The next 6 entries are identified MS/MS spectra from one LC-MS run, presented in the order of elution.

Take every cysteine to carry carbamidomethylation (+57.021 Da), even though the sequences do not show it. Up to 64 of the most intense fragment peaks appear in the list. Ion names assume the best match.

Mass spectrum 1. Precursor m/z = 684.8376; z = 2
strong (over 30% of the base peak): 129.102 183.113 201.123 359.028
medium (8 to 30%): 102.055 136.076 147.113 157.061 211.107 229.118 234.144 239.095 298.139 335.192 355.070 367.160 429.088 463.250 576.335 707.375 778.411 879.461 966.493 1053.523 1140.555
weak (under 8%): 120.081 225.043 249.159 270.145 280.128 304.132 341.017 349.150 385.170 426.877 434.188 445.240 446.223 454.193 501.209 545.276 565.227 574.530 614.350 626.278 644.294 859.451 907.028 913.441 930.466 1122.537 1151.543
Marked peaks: 147.113 [y1], 234.144 [y2], 335.192 [y3], 463.250 [y4], 576.335 [y5], 707.375 [y6], 778.411 [y7], 879.461 [y8], 966.493 [y9], 1053.523 [y10], 1140.555 [y11], 229.118 [b2], 129.102 [y1-H2O], 445.240 [y4-H2O], 446.223 [y4-NH3], 1122.537 [y11-H2O], 211.107 [b2-H2O], 298.139 [b3-H2O], 385.170 [b4-H2O], 102.055 [a1], 201.123 [a2], 304.132 [internal TAM]
Sequence: EVSSSTAMIQTSK - 99%
Mass error: +0.3 ppm; Explained intensity: 66%; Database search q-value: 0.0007

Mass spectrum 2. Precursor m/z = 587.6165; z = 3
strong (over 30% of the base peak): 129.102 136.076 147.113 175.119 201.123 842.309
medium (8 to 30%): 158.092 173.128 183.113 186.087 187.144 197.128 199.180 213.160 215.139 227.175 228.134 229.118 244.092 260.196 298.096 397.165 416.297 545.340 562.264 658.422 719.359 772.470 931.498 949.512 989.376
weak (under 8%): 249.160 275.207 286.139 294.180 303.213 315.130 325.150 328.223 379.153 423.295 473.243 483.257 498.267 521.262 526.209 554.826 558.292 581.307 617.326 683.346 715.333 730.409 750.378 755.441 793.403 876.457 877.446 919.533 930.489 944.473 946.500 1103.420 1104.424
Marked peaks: 175.119 [y1], 303.213 [y2], 416.297 [y3], 545.340 [y4], 658.422 [y5], 772.470 [y6], 919.533 [y7], 298.096 [b2], 397.165 [b3], 526.209 [b4], 842.309 [b8], 989.376 [b9], 1103.420 [b10], 158.092 [y1-NH3], 755.441 [y6-NH3], 379.153 [b3-H2O]
Sequence: HCVESGGDFNIEIKR - 99%
Mass error: -2.0 ppm; Explained intensity: 25%; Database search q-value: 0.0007

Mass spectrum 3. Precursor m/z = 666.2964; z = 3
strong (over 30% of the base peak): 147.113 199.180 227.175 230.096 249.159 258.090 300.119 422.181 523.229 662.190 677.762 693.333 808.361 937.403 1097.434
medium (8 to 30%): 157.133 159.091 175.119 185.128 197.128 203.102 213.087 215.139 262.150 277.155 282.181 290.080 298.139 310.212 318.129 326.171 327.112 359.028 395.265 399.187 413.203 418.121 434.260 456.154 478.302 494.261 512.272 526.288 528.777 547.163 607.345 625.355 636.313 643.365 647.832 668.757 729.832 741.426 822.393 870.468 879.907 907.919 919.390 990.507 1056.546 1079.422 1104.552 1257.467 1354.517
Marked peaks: 175.119 [y1], 262.150 [y2], 422.181 [y3], 523.229 [y4], 636.313 [y5], 693.333 [y6], 808.361 [y7], 937.403 [y8], 1097.434 [y9], 1257.467 [y10], 1354.517 [y11], 677.762 [y11^2], 227.175 [b2], 643.365 [b6], 919.390 [y8-H2O], 1079.422 [y9-H2O], 668.757 [y11-H2O^2], 310.212 [b3-H2O], 526.288 [b5-H2O], 625.355 [b6-H2O], 199.180 [a2], 197.128 [internal VP], 215.139 [internal LT], 230.096 [internal PC-CO], 258.090 [internal PC], 290.080 [internal CE], 300.119 [internal TES-H2O], 318.129 [internal TES], 413.203 [internal ESVP], 418.121 [internal PCC], 547.163 [internal PCCE], 662.190 [internal PCCED]
Sequence: ILTESVPCCEDGLTCSR - 99%
Mass error: -1.3 ppm; Explained intensity: 68%; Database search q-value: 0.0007
Probably mixed in: YLWEAHVSSLK, 2+, precursor 666.85. Ions: 147.113 [y1], 277.155 [b2], 434.260 [y4], 741.426 [y7], 870.468 [y8], 1056.546 [y9]

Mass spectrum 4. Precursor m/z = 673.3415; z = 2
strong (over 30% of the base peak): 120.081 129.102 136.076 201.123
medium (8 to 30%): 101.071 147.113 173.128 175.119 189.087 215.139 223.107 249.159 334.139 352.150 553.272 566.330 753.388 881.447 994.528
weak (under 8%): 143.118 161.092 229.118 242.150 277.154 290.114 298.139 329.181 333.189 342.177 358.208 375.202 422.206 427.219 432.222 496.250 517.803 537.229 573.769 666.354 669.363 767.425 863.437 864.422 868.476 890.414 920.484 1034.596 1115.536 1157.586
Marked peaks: 175.119 [y1], 333.189 [y3], 496.250 [y4], 553.272 [y5], 666.354 [y6], 753.388 [y7], 881.447 [y8], 994.528 [y9], 1157.586 [y10], 189.087 [b2], 352.150 [b3], 863.437 [y8-H2O], 864.422 [y8-NH3], 432.222 [y8-H2O^2], 334.139 [b3-H2O], 161.092 [a2], 173.128 [internal SL-CO], 201.123 [internal SL], 242.150 [internal LQ], 249.159 [internal YL-CO], 277.154 [internal YL], 329.181 [internal LQS], 101.071 [Q immonium], 136.076 [Y immonium]
Sequence: TSYLQSLGYSAR - 99%
Mass error: +0.8 ppm; Explained intensity: 62%; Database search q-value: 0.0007

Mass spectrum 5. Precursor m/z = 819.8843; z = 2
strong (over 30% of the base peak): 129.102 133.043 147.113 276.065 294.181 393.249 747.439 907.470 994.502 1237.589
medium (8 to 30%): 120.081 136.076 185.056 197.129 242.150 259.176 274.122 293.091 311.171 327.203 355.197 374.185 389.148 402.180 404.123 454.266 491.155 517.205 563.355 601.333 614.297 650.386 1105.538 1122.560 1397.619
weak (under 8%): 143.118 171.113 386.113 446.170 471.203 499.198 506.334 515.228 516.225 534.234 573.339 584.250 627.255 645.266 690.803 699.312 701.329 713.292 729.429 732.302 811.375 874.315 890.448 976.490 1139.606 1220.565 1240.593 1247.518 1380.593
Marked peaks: 147.113 [y1], 294.181 [y2], 393.249 [y3], 506.334 [y4], 563.355 [y5], 650.386 [y6], 747.439 [y7], 907.470 [y8], 994.502 [y9], 1122.560 [y10], 1237.589 [y11], 1397.619 [y12], 699.312 [y12^2], 242.150 [b3], 402.180 [b4], 517.205 [b5], 645.266 [b6], 732.302 [b7], 129.102 [y1-H2O], 729.429 [y7-H2O], 890.448 [y8-NH3], 976.490 [y9-H2O], 1105.538 [y10-NH3], 1220.565 [y11-NH3], 1380.593 [y12-NH3], 690.803 [y12-NH3^2], 499.198 [b5-H2O], 627.255 [b6-H2O], 874.315 [b8-H2O], 374.185 [a4], 811.375 [p-NH3^2], 143.118 [internal GL-CO], 171.113 [internal GL], 274.122 [internal LC], 276.065 [internal CD], 355.197 [internal PSGL], 389.148 [internal LCD], 404.123 [internal CDQ], 446.170 [internal GLCD], 454.266 [internal PSGLV], 491.155 [internal CDQS], 601.333 [internal PSGLVF], 120.081 [F immonium], 133.043 [C(cam) immonium]
Sequence: AGLCDQSCPSGLVFK - 99%
Mass error: -0.1 ppm; Explained intensity: 85%; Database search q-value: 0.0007

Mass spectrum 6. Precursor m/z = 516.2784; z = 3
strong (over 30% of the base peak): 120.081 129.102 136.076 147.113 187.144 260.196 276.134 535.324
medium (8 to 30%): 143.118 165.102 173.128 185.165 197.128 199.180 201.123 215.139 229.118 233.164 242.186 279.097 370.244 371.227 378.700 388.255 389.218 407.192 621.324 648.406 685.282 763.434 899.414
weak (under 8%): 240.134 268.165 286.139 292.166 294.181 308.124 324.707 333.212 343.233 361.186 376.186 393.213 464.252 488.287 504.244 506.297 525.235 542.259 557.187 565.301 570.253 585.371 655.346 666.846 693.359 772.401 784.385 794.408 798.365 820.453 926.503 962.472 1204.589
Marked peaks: 147.113 [y1], 260.196 [y2], 388.255 [y3], 535.324 [y4], 268.165 [y4^2], 648.406 [y5], 324.707 [y5^2], 763.434 [y6], 926.503 [y7], 1204.589 [y9], 666.846 [y10^2], 215.139 [b2], 343.233 [b3], 506.297 [b4], 621.324 [b5], 784.385 [b6], 899.414 [b7], 129.102 [y1-H2O], 242.186 [y2-H2O], 370.244 [y3-H2O], 371.227 [y3-NH3], 197.128 [b2-H2O], 488.287 [b4-H2O], 187.144 [a2], 201.123 [internal DI-CO], 229.118 [internal DI], 276.134 [internal FQ], 279.097 [internal YD], 292.166 [internal KY], 376.186 [internal DIF], 389.218 [internal IFQ], 407.192 [internal KYD], 504.244 [internal DIFQ], 557.187 [internal YDYD], 570.253 [internal KYDY], 120.081 [F immonium], 136.076 [Y immonium]
Sequence: TIKYDYDIFQLK - 99%
Mass error: +3.5 ppm; Explained intensity: 82%; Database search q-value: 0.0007

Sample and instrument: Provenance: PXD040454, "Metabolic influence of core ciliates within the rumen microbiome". In terms of species, the sample is from Capra hircus. Proteins were digested with trypsin. Acquisition instrument: Q Exactive HF.